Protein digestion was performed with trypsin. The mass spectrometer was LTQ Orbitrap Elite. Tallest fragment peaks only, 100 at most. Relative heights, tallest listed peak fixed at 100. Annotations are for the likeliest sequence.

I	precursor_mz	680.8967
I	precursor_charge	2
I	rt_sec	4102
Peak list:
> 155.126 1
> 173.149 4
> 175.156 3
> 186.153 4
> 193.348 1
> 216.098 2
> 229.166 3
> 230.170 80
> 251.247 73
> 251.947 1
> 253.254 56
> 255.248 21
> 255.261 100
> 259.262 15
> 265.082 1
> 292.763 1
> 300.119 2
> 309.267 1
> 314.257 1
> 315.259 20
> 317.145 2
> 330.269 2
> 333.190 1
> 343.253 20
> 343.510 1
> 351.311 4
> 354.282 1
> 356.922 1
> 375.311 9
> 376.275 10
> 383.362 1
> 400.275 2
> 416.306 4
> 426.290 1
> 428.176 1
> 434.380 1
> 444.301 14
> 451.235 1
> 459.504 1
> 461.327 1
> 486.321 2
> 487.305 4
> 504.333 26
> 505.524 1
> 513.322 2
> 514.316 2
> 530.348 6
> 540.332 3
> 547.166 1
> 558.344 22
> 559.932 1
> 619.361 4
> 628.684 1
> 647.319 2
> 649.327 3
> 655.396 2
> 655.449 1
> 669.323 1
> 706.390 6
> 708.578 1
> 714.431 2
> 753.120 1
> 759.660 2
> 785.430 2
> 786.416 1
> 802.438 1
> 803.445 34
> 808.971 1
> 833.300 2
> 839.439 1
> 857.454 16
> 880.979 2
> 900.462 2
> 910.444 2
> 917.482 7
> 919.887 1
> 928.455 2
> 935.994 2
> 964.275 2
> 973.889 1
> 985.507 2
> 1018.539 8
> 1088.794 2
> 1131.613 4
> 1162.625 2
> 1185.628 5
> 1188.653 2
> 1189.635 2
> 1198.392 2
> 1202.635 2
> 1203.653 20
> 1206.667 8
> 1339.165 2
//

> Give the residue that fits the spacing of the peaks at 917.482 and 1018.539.
Difference 101.057, in line with threonine (T) (residue mass 101.048).

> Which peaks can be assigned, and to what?
376.275 y1, 504.333 y2, 619.361 y3, 706.390 y4, 803.445 y5, 917.482 y6, 1018.539 y7, 343.253 b1, 444.301 b2, 558.344 b3, 655.396 b4, 857.454 b6, 985.507 b7, 486.321 y2-H2O, 487.305 y2-NH3, 785.430 y5-H2O, 786.416 y5-NH3, 900.462 y6-NH3, 426.290 b2-H2O, 540.332 b3-H2O, 839.439 b6-H2O, 315.259 a1, 416.306 a2, 530.348 a3, 300.119 internal PSD, 428.176 internal PSDQ, 230.170 whole tag

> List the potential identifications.
[TMT6plex]-LTNPSDQK[TMT6plex]
Posterior probability: 0.99